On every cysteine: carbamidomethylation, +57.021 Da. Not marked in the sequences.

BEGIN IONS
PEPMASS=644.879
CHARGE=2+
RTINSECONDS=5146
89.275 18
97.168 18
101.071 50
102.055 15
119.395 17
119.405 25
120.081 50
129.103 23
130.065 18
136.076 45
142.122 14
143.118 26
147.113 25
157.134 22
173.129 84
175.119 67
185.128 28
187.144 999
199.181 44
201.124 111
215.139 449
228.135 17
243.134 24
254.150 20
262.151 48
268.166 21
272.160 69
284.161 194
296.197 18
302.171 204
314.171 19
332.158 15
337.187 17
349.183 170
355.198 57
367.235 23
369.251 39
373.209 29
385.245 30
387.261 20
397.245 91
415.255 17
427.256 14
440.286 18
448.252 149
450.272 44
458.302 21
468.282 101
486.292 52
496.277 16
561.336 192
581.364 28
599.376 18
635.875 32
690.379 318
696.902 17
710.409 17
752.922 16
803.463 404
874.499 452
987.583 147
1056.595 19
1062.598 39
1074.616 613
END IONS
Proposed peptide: TLSLALELVSSR
Estimated confidence: almost certain
Modifications: none | Chemical formula: C56H101N15O19 | Backbone bonds with an ion: 10 of 11 | From protein: Coatomer subunit beta (WBGene00273962, A0A2A6B6E3) | Neutral mass: 1287.743 Da
What each peak is: 175.119 y_1; 262.151 y_2; 349.183 y_3; 448.252 y_4; 561.336 y_5; 690.379 y_6; 803.463 y_7; 874.499 y_8; 987.583 y_9; 1074.616 y_10; 215.139 b_2; 302.171 b_3; 415.255 b_4; 486.292 b_5; 599.376 b_6; 332.158 y_3-NH3; 284.161 b_3-H2O; 397.245 b_4-H2O; 468.282 b_5-H2O; 581.364 b_6-H2O; 710.409 b_7-H2O; 187.144 a_2; 387.261 a_4; 635.875 p-H2O++; 157.134 LA-CO internal; 173.129 LS-CO internal; 185.128 LA internal; 201.124 LS internal; 243.134 LE internal; 254.150 SLA-H2O internal; 272.160 SLA internal; 314.171 ALE internal; 385.245 LSLA internal; 427.256 LALE internal; 102.055 imm E

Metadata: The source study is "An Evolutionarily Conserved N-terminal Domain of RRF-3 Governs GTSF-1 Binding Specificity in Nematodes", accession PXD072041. Organisms in this study: Caenorhabditis briggsae and Pristionchus pacificus. Sample details: material: whole animals (gravid adults); genotype: wild type; treatment: IgG control (rabbit IgG); time: adult; extract: immunoprecipitation. Enzymatic digestion was performed using trypsin. Recorded with HCD fragmentation (instrument: Q Exactive Plus).